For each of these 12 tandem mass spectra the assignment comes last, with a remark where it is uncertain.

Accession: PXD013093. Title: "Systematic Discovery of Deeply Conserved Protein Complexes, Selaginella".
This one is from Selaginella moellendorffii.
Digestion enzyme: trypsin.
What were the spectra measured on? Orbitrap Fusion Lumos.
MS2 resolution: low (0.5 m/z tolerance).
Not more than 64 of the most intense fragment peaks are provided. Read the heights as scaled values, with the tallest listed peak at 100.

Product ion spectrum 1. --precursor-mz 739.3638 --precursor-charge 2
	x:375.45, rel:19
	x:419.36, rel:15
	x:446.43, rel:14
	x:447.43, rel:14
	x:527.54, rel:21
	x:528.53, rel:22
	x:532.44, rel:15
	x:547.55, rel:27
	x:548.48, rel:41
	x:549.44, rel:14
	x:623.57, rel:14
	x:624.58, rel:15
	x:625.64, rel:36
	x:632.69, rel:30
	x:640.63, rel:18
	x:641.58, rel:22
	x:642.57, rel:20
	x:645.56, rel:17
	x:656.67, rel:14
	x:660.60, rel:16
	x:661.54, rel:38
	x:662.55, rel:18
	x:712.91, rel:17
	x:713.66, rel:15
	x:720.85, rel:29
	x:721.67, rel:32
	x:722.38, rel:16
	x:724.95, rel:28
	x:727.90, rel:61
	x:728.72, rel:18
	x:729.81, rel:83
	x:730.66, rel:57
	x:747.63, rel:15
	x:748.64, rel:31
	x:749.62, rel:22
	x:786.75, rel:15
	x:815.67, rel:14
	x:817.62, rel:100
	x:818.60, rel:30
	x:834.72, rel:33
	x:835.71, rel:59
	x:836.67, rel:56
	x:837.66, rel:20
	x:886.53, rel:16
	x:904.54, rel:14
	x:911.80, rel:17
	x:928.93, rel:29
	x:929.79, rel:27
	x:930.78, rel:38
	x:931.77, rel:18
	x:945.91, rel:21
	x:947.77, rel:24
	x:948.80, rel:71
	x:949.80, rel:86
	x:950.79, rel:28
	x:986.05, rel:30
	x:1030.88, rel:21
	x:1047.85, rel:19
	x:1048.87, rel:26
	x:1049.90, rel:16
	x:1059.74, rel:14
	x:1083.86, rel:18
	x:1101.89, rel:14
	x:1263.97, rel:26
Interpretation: IDTW[Dioxidation]LGDLLDER
ID confidence: 85%
Other contenders: something unlisted [15%]
Molecular formula: C64H100N16O24 | Bonds covered: 6 of 11 | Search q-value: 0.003
Peak annotations: {"y(3)": 419.36, "y(4)": 532.44, "y(5)": 645.56, "y(7)": 817.62, "y(8)": 930.78, "y(10)²⁺": 625.64, "b(4)": 548.48, "b(5)": 661.54, "b(9)": 1059.74, "b(7)-H2O": 815.67, "b(4)+i": 549.44, "b(5)+i": 662.55, "y(7)+i": 818.60, "y(8)+i": 931.77}

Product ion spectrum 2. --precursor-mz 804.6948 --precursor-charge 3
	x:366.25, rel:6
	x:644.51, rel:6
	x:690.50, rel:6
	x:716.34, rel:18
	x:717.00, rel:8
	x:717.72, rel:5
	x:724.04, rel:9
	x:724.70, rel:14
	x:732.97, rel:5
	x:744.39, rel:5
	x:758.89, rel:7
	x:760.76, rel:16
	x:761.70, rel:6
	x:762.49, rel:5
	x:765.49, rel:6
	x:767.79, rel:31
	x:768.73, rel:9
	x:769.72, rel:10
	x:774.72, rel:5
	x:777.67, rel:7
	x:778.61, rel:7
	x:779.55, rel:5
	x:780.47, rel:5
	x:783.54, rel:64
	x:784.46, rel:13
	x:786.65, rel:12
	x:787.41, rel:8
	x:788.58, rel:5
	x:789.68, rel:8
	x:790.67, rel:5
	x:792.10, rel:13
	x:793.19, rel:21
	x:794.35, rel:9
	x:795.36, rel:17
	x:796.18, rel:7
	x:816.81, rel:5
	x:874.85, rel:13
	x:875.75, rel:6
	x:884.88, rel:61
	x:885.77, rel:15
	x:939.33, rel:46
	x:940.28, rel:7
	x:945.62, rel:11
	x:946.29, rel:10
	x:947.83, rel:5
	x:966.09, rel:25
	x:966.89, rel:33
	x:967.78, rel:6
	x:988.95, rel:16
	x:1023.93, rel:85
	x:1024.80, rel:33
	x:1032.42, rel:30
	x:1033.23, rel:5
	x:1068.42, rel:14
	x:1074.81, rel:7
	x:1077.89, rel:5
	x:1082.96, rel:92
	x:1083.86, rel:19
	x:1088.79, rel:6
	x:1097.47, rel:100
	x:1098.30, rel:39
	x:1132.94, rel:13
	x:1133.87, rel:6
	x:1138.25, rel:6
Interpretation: M[Oxidation]AFDYYASGAEDQWTLKENR picked at isotope +1
ID confidence: 65%
Other contenders: M[Oxidation]AFDYYASGAEDQWTLKEN[Deamidated]R [30%]; M[Oxidation]AFDYYASGAEDQ[Deamidated]WTLKENR [5%]
Protein: (S)-2-hydroxy-acid oxidase (SELMODRAFT_266585, D8QNN2)
Peak annotations for the first candidate: {"y(7)": 946.29, "y(12)²⁺": 724.04, "y(13)²⁺": 767.79, "y(15)²⁺": 884.88, "y(16)²⁺": 966.09, "y(17)²⁺": 1023.93, "y(18)²⁺": 1097.47, "y(19)²⁺": 1132.94, "b(3)": 366.25}

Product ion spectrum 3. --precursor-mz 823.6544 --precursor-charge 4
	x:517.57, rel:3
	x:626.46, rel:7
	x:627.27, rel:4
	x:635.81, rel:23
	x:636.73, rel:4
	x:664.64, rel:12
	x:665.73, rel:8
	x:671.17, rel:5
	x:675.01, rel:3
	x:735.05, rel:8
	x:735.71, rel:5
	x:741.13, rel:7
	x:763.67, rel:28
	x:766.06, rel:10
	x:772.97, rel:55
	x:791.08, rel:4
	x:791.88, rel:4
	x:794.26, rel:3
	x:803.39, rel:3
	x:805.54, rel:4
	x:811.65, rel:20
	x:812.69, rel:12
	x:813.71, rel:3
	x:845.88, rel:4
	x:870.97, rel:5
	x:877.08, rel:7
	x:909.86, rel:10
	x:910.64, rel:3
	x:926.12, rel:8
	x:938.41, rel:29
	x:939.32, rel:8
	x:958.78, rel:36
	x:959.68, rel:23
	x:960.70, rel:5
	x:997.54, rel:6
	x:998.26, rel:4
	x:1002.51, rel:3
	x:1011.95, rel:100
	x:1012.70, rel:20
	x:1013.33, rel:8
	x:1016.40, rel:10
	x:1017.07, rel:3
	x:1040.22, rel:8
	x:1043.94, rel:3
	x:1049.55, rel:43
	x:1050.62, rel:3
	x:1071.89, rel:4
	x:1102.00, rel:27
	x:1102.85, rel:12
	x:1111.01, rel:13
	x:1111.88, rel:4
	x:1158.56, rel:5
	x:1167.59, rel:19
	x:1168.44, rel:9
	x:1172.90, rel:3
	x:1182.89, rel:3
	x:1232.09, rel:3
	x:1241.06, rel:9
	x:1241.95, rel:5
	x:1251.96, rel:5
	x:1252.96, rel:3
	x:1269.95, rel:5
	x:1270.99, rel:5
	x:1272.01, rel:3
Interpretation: VDATVEHDLSQ[Deamidated]EHEVQGFPTIFFFVDGVK
ID confidence: 65%
Other contenders: VDATVEHDLSQEHEVQ[Deamidated]GFPTIFFFVDGVK [15%]; something unlisted [20%]
Peak annotations for the first candidate: {"y(5)": 517.57, "y(6)": 664.64, "y(7)": 811.65, "y(8)": 958.78, "y(9)": 1071.89, "y(10)": 1172.90, "y(11)": 1269.95, "y(11)²⁺": 635.81, "b(17)²⁺": 938.41, "b(18)²⁺": 1011.95, "b(20)²⁺": 1111.01, "b(21)²⁺": 1167.59, "b(22)²⁺": 1241.06, "b(27)³⁺": 1016.40, "y(11)-H2O": 1251.96, "b(28)³⁺ or b(10)-H2O": 1049.55, "y(7)+i": 812.69, "y(8)+i": 959.68}

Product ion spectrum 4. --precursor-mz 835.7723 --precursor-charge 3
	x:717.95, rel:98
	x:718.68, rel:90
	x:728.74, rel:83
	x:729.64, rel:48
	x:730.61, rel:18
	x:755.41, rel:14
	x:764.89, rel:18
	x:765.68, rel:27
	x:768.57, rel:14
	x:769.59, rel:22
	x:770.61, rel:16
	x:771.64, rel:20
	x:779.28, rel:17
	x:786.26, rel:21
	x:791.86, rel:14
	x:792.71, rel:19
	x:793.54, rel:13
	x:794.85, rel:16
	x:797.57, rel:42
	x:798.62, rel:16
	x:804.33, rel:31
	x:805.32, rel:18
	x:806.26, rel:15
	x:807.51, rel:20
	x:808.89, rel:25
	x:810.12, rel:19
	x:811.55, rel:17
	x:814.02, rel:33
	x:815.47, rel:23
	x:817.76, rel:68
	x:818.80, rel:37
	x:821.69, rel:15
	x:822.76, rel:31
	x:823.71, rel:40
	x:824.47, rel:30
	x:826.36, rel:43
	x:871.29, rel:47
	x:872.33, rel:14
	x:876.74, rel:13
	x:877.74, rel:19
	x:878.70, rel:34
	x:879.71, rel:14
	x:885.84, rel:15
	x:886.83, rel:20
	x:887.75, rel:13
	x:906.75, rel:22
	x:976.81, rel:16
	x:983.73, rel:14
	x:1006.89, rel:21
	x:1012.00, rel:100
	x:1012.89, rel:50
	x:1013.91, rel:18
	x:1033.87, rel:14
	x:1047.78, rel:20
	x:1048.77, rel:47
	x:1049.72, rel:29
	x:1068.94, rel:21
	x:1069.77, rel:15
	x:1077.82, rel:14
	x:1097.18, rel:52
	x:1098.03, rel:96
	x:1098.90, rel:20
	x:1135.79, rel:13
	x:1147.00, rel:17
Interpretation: NPVGNPLAGIDPHEIVDTRPYTK picked at isotope +2
ID confidence: 60%
Other contenders: something unlisted [40%]
Peak annotations: {"y(12)²⁺": 728.74, "y(15)²⁺": 871.29, "y(16)²⁺": 906.75, "y(18)²⁺": 1012.00, "y(20)²⁺": 1097.18}

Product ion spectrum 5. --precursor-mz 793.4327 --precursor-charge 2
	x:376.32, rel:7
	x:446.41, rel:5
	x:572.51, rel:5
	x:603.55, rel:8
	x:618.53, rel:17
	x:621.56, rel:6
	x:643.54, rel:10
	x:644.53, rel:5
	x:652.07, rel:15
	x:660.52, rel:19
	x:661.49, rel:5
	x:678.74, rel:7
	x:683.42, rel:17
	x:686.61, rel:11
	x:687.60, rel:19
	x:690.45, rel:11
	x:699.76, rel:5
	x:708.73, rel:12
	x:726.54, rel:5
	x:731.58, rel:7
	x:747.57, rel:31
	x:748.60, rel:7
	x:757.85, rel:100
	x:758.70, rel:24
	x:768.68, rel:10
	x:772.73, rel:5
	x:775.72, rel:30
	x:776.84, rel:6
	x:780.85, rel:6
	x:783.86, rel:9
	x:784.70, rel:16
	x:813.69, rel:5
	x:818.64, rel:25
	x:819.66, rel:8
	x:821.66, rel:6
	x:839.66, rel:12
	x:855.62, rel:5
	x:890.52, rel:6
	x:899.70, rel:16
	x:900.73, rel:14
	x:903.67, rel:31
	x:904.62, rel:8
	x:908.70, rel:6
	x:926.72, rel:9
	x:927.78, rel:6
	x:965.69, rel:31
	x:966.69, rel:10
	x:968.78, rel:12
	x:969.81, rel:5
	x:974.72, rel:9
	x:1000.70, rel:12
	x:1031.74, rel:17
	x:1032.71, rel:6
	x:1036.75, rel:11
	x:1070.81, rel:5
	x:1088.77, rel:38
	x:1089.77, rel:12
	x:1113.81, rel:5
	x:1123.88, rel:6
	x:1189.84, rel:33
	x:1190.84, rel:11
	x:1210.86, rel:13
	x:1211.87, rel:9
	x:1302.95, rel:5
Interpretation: VAIITGGAN[Deamidated]GIGDATVR
ID confidence: 95%
Other contenders: none
Molecular formula: C67H116N20O24 | Bonds covered: 11 of 16 | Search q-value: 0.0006
Peak annotations: {"y(4)": 446.41, "y(6)": 618.53, "y(7)": 731.58, "y(9)": 903.67, "y(10)": 974.72, "y(11)": 1031.74, "y(12)": 1088.77, "y(13)": 1189.84, "y(14)": 1302.95, "y(14)²⁺": 652.07, "y(15)²⁺": 708.73, "b(10)": 855.62, "b(11)": 968.78, "b(14)": 1211.87, "y(12)-H2O": 1070.81, "b(13)-NH3": 1123.88, "precursor-H2O²⁺": 784.70, "y(9)+i": 904.62, "b(11)+i": 969.81, "y(11)+i": 1032.71, "y(12)+i": 1089.77, "y(13)+i": 1190.84}

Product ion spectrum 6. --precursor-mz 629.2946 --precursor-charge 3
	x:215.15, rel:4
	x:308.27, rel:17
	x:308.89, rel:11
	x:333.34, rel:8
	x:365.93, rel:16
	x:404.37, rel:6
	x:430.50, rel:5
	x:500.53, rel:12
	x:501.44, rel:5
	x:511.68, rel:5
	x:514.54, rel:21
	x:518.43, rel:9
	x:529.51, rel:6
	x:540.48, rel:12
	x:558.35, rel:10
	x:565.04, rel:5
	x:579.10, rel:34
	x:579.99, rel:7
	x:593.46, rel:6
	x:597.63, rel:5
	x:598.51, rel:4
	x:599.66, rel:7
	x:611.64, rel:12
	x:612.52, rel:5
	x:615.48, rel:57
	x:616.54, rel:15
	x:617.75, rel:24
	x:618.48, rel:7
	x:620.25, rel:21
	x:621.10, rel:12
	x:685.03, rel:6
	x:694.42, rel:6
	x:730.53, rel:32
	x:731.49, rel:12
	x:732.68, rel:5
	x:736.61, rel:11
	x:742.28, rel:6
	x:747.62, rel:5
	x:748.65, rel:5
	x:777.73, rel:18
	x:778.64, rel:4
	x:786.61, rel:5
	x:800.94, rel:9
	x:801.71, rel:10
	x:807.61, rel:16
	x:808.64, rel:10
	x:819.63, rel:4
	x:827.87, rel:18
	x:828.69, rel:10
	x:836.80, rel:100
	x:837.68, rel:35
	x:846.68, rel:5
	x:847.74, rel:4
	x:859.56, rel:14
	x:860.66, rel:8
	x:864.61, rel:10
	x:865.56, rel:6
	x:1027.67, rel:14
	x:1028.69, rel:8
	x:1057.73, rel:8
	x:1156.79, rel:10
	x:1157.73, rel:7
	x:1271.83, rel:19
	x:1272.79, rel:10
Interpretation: unknown

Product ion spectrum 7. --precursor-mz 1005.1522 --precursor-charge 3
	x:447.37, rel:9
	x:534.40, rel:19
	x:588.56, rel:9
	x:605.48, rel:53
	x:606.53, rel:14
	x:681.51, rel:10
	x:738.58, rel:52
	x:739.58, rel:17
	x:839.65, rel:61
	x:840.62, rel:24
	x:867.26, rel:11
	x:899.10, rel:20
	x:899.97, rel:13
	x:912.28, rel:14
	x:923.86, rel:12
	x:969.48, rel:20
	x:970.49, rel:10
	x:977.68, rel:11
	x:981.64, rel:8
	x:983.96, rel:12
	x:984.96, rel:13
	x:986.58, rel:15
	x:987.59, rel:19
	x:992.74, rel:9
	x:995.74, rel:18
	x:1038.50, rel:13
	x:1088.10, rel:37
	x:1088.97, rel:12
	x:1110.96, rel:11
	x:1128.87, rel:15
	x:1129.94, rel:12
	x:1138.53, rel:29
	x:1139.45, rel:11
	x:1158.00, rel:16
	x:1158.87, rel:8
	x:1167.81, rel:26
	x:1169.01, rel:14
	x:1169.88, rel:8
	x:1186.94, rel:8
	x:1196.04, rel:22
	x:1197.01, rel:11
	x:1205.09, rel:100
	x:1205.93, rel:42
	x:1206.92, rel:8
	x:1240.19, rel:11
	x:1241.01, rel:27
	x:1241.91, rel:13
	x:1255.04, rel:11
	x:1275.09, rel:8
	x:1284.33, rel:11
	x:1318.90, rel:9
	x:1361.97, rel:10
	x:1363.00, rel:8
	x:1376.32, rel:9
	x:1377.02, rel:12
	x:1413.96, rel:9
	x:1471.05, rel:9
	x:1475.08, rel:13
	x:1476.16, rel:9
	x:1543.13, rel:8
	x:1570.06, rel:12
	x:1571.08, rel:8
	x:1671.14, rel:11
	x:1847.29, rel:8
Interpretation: unidentified

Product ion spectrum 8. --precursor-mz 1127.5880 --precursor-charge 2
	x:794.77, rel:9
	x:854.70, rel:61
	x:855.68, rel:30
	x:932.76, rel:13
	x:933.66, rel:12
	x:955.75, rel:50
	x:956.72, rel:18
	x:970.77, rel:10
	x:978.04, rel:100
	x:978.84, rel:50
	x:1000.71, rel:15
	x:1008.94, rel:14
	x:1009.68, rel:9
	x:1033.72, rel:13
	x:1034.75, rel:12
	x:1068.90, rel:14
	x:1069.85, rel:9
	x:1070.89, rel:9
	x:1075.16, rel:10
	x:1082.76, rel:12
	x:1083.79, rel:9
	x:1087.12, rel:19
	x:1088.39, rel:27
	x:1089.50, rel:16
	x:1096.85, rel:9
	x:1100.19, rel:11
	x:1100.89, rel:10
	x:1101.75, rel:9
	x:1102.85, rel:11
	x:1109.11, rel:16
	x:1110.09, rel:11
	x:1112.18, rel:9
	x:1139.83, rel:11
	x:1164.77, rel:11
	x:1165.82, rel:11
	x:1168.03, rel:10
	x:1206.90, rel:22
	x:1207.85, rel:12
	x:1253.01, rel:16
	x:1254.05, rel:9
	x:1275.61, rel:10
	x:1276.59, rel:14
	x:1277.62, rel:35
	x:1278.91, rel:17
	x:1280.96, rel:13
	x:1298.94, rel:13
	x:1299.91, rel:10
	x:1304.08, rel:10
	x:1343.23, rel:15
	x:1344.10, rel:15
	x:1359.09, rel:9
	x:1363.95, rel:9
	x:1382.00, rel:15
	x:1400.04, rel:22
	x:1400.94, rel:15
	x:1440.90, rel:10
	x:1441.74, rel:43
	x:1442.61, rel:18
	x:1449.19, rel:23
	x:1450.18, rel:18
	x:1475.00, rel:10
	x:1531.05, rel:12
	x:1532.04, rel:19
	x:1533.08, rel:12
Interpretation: EWVDSTSPVLAITPPLDVDAK picked at isotope +1
ID confidence: 70%
Other contenders: something unlisted [30%]
Peak annotations: {"y(8)": 854.70, "y(9)": 955.75, "y(10)": 1068.90, "y(11)": 1139.83, "y(12)": 1253.01, "y(14)": 1449.19, "b(12)": 1298.94, "b(13)": 1400.04, "b(10)-H2O": 1096.85, "b(12)-H2O": 1280.96, "b(13)-H2O": 1382.00, "y(8)+i": 855.68, "y(9)+i": 956.72, "y(10)+i": 1069.85, "y(12)+i": 1254.05, "b(12)+i": 1299.91, "b(13)+i": 1400.94, "y(14)+i": 1450.18}

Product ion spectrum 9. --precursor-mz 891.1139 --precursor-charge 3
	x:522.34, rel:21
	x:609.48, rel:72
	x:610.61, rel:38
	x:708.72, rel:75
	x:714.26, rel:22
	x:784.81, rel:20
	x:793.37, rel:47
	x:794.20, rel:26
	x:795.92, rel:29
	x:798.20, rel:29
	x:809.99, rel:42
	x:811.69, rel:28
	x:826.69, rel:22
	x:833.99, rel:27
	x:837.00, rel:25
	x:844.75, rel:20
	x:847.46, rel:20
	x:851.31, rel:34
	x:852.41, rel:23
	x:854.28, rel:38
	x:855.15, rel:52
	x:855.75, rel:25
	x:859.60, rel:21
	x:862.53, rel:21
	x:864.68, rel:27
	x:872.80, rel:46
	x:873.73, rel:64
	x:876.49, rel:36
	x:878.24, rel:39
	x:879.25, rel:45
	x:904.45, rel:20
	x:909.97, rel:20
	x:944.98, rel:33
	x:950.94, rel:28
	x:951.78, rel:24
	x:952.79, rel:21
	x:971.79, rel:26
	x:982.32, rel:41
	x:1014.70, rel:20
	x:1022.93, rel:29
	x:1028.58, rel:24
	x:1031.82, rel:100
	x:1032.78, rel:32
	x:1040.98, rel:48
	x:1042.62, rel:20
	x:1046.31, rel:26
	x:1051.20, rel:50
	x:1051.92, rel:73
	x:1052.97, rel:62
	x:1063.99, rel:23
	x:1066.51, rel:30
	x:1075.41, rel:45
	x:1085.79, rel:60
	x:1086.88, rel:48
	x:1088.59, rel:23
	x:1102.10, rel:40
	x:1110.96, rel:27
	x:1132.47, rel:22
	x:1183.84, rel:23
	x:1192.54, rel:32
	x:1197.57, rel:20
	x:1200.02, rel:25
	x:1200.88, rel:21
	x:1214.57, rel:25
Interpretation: DKLSDVENLSEELIDDFVSAYLR picked at isotope +1
ID confidence: 75%
Other contenders: DKLSDVEN[Deamidated]LSEELIDDFVSAYLR [10%]; something unlisted [15%]
Peak annotations for the first candidate: {"y(4)": 522.34, "y(5)": 609.48, "y(6)": 708.72, "y(7)": 855.75, "y(9)": 1085.79, "y(21)²⁺": 1214.57, "b(9)": 1014.70, "b(14)²⁺": 793.37, "b(15)²⁺": 851.31, "b(17)²⁺": 982.32, "b(18)²⁺": 1031.82, "b(19)²⁺": 1075.41, "b(20)²⁺": 1110.96, "b(21)²⁺": 1192.54, "y(5)+i": 610.61, "y(9)+i": 1086.88}

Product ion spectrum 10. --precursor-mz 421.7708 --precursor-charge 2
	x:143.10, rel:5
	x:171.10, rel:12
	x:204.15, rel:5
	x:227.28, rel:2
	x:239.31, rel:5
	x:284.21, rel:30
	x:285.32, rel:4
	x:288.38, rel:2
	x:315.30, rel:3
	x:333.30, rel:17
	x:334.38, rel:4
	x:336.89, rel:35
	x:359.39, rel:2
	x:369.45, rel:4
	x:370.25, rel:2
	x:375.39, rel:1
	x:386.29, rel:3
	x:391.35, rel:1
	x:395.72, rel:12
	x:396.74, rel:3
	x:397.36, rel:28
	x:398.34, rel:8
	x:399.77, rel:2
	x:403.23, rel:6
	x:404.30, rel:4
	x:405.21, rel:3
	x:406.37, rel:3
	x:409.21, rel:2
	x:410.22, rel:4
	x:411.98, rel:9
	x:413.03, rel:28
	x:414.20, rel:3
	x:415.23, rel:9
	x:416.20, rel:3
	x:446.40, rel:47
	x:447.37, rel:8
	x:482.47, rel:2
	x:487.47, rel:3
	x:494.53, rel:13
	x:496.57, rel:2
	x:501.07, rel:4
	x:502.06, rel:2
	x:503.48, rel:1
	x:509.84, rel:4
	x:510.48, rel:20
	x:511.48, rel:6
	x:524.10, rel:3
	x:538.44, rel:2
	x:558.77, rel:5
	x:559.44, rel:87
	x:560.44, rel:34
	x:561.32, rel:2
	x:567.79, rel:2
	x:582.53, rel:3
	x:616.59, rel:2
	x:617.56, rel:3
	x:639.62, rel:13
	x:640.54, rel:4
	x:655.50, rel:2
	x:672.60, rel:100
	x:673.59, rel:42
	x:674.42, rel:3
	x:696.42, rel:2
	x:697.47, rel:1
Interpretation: GLILLEGK
ID confidence: 99%
Other contenders: none
Molecular formula: C39H71N9O11 | Bonds covered: 5 of 7 | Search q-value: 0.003
Peak annotations: {"y(2)": 204.15, "y(3)": 333.30, "y(4)": 446.40, "y(5)": 559.44, "y(6)": 672.60, "y(6)²⁺": 336.89, "b(2)": 171.10, "b(3)": 284.21, "b(4)": 397.36, "b(5)": 510.48, "b(6)": 639.62, "y(3)-H2O": 315.30, "y(6)-NH3": 655.50, "precursor-H2O²⁺": 413.03, "b(4)+i": 398.34, "y(4)+i": 447.37, "b(5)+i": 511.48, "y(5)+i": 560.44, "b(6)+i": 640.54, "y(6)+i": 673.59}

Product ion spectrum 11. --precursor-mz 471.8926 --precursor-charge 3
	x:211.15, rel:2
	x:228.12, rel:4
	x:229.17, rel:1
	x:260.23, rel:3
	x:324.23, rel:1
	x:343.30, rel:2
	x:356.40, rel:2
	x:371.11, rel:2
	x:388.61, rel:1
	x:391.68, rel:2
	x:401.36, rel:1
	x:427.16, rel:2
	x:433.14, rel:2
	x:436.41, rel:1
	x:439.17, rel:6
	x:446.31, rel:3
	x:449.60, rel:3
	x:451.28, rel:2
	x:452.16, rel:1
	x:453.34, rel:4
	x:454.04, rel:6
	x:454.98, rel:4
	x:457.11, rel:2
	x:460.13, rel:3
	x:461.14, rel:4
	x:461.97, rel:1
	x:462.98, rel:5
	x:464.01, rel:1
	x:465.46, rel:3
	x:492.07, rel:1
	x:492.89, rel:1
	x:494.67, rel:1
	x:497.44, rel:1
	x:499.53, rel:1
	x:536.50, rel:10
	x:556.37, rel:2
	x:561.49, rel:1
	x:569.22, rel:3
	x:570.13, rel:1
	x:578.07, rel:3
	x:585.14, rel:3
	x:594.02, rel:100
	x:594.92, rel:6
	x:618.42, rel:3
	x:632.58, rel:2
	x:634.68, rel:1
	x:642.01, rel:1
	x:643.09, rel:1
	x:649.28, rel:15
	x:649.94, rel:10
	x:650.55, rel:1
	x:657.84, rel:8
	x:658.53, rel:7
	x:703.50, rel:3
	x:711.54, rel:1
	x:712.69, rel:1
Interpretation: VQDSSGHAAN[Deamidated]GELK
ID confidence: 98%
Other contenders: none
Molecular formula: C57H92N18O24 | Bonds covered: 6 of 13 | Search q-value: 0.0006
Peak annotations: {"y(2)": 260.23, "y(4)": 446.31, "y(7)": 703.50, "y(11)²⁺": 536.50, "y(12)²⁺": 594.02, "y(13)²⁺": 657.84, "b(2)": 228.12, "b(2)-NH3": 211.15, "b(6)-H2O": 556.37, "y(13)-NH3²⁺ or y(13)-H2O²⁺": 649.28}

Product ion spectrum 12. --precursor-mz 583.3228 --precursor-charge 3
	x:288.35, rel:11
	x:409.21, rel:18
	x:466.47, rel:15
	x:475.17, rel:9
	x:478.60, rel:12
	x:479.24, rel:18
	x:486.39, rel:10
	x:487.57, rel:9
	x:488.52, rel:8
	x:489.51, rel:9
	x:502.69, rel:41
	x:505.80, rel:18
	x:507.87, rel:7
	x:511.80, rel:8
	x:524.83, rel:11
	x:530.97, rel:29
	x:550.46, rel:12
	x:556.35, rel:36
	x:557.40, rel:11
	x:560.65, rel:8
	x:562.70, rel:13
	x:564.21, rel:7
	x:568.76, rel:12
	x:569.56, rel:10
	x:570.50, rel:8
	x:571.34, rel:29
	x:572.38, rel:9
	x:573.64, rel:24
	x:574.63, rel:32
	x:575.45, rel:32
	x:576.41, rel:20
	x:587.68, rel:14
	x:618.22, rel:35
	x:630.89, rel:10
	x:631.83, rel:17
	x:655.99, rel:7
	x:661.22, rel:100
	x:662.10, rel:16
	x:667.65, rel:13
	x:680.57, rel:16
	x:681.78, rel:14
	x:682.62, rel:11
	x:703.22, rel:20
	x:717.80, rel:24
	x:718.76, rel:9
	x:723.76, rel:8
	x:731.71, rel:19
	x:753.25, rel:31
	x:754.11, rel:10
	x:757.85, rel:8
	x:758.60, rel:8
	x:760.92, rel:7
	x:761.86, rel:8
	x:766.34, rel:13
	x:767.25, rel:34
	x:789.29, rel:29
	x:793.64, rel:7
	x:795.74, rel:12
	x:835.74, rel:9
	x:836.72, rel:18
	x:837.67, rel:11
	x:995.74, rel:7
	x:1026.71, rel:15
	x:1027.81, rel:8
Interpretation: ELALM[Oxidation]LEDLKPGFVR picked at isotope +1
ID confidence: 99%
Other contenders: none
Molecular formula: C79H131N19O23S | Bonds covered: 5 of 14 | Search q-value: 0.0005
Peak annotations: {"y(9)²⁺": 530.97, "y(10)²⁺": 587.68, "y(11)²⁺": 661.22, "y(12)²⁺": 717.80, "y(13)²⁺": 753.25, "y(13)³⁺": 502.69, "b(5)": 574.63, "b(5)-H2O": 556.35, "y(8)²⁺ or b(8)²⁺": 466.47, "b(5)-H2O+i": 557.40}